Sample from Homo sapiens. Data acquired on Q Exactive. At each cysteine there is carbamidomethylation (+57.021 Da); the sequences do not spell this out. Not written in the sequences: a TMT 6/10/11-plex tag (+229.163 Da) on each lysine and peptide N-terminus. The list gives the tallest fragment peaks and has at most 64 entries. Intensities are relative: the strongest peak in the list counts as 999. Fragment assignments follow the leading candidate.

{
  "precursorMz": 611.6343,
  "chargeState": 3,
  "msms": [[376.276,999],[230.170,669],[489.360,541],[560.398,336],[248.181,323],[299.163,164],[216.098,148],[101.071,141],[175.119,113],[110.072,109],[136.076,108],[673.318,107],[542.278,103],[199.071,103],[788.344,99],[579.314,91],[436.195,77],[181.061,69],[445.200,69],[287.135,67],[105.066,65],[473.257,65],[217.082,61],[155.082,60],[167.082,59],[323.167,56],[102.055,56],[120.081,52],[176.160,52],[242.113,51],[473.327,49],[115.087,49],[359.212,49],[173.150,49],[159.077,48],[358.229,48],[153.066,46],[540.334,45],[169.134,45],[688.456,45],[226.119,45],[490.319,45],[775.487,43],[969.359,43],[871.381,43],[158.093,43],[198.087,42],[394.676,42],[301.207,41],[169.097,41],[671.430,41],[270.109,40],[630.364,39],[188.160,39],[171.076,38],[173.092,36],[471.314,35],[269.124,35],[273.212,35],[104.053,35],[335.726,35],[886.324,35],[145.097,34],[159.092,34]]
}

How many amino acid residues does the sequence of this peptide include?
Residue count: 12.

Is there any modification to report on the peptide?
Affirmative: phosphorylation on S3.

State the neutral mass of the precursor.
M = (m/z − 1.00728) × 3 = 1831.881 Da.

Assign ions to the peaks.
376.28 -> y(1) +K, 489.36 -> y(2) +I, 560.40 -> y(3) +A, 688.46 -> y(4) +Q, 775.49 -> y(5) +S, 359.21 -> b(1) +E, 473.26 -> b(2) +N, 886.32 -> b(5) +S(+79.97)MD, 671.43 -> y(4)-NH3, 542.28 -> b(3)-H3PO4, 673.32 -> b(4)-H3PO4, 788.34 -> b(5)-H3PO4, 969.36 -> b(6)-H2O, 269.12 -> int. ASQ-H2O, 287.14 -> int. ASQ, 101.07 -> imm Q, 102.06 -> imm E, 104.05 -> imm M, 230.17 -> cleaved tag

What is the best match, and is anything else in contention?
ENS(+79.97)MDTASQAIK (almost certain)

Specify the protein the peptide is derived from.
Suppressor of IKBKE 1 (SIKE1, Q9BRV8), residues 196 to 207.

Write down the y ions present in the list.
y1, y2, y3, y4 and y5.

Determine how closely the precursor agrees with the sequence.
The error is +1.0 ppm, given a calculated m/z of 611.6337.